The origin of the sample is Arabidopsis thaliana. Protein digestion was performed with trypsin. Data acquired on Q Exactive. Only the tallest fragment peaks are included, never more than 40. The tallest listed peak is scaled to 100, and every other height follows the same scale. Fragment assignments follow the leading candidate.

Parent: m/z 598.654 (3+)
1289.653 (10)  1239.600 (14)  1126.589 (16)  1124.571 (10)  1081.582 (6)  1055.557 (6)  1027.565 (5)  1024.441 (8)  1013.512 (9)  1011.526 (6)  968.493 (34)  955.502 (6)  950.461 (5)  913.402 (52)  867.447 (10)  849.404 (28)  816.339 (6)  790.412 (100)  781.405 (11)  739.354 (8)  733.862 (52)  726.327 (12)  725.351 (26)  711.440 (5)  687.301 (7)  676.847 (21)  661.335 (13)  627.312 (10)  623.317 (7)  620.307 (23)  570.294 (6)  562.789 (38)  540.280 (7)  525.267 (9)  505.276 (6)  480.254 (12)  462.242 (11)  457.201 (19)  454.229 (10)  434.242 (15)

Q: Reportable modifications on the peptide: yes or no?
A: No, none to report.

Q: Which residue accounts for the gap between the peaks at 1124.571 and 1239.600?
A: A residue mass of 115.027, that of aspartate (D), matches the observed gap of 115.029.

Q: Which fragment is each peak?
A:
790.412: y(14)^2
733.862: y(13)^2
562.789: y(10)^2
725.351: y(13)-NH3^2
620.307: y(11)^2
676.847: y(12)^2
1239.600: y(11)
781.405: y(14)-H2O^2
1124.571: y(10)
454.229: y(4)
525.267: y(5)
505.276: y(9)^2

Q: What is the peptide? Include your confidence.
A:
#1 TIINLDDRTQVAYGSK (0.99)

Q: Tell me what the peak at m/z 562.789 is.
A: m/z 562.789 = y(10)^2; the last 10 residues (DRTQVAYGSK), charge 2+.

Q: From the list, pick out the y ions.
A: y4, y5, y9, y10, y11, y12, y13 and y14.